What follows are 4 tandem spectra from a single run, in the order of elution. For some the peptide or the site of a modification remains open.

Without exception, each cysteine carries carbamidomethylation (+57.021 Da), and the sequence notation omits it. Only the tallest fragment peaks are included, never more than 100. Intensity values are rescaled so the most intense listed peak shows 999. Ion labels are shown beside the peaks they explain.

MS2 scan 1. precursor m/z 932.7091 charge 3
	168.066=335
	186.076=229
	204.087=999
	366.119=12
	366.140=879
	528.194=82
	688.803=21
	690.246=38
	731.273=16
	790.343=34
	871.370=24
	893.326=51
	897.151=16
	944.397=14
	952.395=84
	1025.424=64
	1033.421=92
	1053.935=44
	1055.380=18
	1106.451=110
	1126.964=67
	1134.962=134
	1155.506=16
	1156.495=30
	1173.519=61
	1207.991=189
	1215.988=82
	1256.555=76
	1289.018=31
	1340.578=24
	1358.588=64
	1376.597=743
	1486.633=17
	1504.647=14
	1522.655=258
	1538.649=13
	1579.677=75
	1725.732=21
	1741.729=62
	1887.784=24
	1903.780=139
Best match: unknown

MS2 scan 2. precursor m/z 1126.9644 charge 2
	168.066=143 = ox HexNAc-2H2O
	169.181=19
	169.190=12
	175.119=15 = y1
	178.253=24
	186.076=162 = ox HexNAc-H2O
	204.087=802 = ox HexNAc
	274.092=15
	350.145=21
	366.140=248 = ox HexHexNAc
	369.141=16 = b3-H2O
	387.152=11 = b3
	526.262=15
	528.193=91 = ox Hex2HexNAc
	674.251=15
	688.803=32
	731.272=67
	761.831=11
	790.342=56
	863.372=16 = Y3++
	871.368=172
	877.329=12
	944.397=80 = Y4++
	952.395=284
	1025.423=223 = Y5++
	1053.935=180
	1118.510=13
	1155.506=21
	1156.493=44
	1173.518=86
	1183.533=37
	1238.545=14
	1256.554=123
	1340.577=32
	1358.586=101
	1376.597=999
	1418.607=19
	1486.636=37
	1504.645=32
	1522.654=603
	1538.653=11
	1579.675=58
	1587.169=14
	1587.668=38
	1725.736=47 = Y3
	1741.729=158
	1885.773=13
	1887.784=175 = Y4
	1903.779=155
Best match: EEQFNSTFR, glycosylated (about 1095 Da of glycan, composition uncertain)
Confidence in the match: high, 90%

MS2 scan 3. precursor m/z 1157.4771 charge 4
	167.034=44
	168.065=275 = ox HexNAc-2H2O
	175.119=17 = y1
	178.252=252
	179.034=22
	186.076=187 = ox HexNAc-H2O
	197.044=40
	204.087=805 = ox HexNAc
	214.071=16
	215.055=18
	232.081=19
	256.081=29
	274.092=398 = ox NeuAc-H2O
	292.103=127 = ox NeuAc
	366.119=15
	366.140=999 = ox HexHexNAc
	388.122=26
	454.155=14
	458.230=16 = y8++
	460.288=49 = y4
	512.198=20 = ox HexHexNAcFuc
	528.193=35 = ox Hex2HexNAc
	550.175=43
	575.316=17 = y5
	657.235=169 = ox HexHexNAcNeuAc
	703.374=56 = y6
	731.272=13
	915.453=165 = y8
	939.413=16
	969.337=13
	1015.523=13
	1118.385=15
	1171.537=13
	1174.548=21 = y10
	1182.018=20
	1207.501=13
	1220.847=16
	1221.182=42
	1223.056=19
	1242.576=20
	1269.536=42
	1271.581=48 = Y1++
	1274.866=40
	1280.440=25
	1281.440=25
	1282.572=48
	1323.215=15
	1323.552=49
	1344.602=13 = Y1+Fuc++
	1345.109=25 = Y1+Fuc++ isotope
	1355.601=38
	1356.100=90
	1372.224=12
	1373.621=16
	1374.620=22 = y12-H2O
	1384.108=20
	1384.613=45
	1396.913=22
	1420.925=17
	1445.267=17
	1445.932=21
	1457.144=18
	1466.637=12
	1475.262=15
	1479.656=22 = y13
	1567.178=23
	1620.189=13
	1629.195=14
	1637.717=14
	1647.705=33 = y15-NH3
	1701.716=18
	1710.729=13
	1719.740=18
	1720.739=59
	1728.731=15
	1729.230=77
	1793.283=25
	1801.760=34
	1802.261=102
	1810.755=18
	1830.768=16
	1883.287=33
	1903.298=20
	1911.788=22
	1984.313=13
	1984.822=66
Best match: GLTFQQNASSMCVPDQDTAIR, glycosylated (about 2288 Da of glycan, composition uncertain)
Confidence in the match: high, 90%

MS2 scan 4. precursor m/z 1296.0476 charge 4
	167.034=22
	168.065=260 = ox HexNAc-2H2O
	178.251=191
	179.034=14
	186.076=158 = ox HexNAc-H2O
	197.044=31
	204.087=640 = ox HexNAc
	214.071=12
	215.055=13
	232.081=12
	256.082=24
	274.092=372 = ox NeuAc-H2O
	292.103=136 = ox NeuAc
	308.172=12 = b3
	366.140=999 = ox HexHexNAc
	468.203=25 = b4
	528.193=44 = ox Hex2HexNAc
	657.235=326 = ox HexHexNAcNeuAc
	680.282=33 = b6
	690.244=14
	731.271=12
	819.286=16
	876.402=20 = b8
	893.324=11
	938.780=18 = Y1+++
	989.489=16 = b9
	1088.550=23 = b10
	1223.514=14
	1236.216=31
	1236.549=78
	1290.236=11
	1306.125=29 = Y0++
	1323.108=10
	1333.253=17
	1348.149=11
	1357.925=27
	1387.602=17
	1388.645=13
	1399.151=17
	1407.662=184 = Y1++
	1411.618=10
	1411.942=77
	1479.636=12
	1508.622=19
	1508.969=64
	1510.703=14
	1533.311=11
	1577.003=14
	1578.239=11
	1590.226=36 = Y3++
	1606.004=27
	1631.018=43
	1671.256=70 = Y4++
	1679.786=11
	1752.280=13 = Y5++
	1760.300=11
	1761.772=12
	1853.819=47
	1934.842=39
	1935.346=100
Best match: LGHCPDPVLVNGEFSSSGPVN[Glycan:HexNAc5Hex6NeuAc2]VSDK
Confidence in the match: high, 90%
Taxon: Homo sapiens

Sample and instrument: Organism: Homo sapiens. Sample details: material: blood plasma IgG; clinical group: healthy control. Protease: trypsin. MS2 spectra: HCD, acquired on Orbitrap Fusion Lumos.